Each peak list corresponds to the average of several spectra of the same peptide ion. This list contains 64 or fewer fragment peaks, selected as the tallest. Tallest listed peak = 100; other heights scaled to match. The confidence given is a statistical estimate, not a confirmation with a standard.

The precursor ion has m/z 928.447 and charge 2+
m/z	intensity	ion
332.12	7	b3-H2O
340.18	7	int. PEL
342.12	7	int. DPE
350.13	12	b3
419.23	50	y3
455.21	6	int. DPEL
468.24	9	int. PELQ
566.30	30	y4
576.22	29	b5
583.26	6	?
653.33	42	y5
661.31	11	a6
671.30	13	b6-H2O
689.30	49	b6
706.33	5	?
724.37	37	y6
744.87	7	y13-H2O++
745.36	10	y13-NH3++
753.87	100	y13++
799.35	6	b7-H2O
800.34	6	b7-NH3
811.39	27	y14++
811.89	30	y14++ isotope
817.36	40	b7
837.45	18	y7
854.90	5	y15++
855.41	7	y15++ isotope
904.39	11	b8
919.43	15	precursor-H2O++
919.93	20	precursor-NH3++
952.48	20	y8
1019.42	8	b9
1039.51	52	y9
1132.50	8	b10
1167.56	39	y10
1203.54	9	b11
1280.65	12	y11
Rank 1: FSDPELQSDLASFPFR
Conf.: very strong
Share of listed intensity explained: 98%
Bond coverage: 12 of 15
Residues whose order the peaks leave open: P4-E5, P14-R16

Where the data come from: The biological material was derived from Zea mays. The peptide ions were fragmented by CID.